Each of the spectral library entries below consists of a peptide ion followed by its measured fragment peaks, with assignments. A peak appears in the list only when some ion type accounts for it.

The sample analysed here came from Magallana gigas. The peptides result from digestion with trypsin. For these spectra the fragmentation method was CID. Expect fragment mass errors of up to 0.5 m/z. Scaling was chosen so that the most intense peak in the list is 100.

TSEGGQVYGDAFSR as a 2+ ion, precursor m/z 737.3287
244.23/4 = y2-H2O;
262.25/5 = y2;
300.26/4 = b3-H2O;
409.32/10 = y3;
480.30/12 = y4;
542.21/9 = b6-H2O;
560.36/7 = b6;
595.33/9 = y5;
641.36/23 = b7-H2O;
643.43/27 = y12^2;
652.34/56 = y6;
653.32/12 = y6 M+1;
659.35/23 = b7;
660.47/5 = b7 M+1;
687.06/4 = y13^2;
728.58/47 = parent-H2O^2;
804.37/9 = b8-H2O;
815.41/100 = y7;
816.38/29 = y7 M+1;
822.36/12 = b8;
823.36/4 = b8 M+1;
914.48/37 = y8;
915.42/15 = y8 M+1;
994.39/6 = b10;
1042.45/6 = y9;
1099.57/6 = y10;
1156.52/18 = y11;
1157.49/8 = y11 M+1;
1212.52/8 = b12;
1213.58/4 = b12 M+1
Conf.: 0.90